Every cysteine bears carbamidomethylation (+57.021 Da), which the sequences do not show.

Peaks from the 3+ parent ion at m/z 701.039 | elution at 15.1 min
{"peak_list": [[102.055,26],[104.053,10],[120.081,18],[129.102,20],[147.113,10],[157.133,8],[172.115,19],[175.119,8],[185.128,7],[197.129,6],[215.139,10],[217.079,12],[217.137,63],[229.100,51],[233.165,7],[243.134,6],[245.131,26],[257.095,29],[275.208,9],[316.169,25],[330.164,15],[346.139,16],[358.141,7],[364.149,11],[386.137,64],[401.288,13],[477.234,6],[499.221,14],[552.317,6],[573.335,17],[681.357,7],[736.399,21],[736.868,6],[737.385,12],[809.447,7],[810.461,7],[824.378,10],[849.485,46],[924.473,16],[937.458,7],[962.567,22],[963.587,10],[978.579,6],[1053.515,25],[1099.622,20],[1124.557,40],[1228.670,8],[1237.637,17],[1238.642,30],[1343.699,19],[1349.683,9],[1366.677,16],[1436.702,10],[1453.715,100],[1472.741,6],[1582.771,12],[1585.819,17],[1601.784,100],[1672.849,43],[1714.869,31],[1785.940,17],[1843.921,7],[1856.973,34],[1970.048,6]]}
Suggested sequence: MLALSLEDEHLLYGDIIR 0.99
Modifications: none; Molecular formula: C94H153N23O29S; Matched intensity: 35%; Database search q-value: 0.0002; Observed mass: 2100.095 Da; Order not shown by the fragments: S5-L6, G14-D15
Assigned peaks:
mz,ion
175.119,y1
401.288,y3
573.335,y5
736.399,y6
849.485,y7
962.567,y8
1099.622,y9
1228.670,y10
1343.699,y11
1472.741,y12
736.868,y12++
1672.849,y14
1785.940,y15
1856.973,y16
1970.048,y17
245.131,b2
316.169,b3
217.137,a2
330.164,internal SLE
102.055,E immonium
104.053,M immonium

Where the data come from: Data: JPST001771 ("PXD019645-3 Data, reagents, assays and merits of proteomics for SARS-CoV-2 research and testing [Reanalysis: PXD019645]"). Sample details: material: cells. The protease used was trypsin. MS/MS acquired on Orbitrap Fusion Lumos.